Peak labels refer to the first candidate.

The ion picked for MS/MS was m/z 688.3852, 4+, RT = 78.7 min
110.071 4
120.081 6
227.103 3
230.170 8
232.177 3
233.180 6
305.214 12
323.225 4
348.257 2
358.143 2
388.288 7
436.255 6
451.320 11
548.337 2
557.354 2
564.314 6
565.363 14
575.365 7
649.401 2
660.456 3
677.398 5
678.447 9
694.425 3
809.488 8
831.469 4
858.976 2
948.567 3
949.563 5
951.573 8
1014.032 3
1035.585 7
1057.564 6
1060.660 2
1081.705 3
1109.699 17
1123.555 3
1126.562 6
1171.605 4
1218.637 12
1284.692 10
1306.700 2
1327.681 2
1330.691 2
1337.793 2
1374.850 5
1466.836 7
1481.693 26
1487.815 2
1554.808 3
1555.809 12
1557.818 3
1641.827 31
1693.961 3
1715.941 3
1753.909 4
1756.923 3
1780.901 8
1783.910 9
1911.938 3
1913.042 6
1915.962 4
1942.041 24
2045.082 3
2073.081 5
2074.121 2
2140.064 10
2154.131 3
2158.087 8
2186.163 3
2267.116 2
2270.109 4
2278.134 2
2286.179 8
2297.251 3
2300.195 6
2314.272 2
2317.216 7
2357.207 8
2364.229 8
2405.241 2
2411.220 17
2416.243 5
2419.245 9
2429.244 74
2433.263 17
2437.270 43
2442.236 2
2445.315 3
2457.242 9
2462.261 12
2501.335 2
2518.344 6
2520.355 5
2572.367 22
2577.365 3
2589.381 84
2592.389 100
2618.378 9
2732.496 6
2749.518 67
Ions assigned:
451.320: y_1
565.363: y_2
678.447: y_3
809.488: y_4
1057.564: y_6
1171.605: y_7
1284.692: y_8
1641.827: y_11
2074.121: y_12
436.255: b_1
564.314: b_2
677.398: b_3
1109.699: b_4
1337.793: b_6
1466.836: b_7
1693.961: b_9
1942.041: b_11
2073.081: b_12
2186.163: b_13
2300.195: b_14
548.337: y_2-NH3
2297.251: y_14-H2O
649.401: a_3
1081.705: a_4
2045.082: a_12
305.214: cleaved tag
Best candidate: [TMTpro]-MQLK[TMTpro]PMEINPEMLNK[TMTpro] with a sodium ion in place of a proton (+21.982 Da); the site is not settled
ID confidence: 90%
Close rivals: n/a
Taxon: Rattus norvegicus
Measured neutral mass: 2749.512 Da

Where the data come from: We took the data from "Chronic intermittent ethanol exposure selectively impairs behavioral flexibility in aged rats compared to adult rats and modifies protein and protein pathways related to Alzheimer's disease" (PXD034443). Organism(s): Rattus norvegicus. Recorded for this sample: material: hippocampus; time: aged (70 weeks old at start); tmt mix: ethanol gavage and water gavage rats; fraction: 14. Digestion: trypsin. For these measurements the instrument was Q Exactive HF.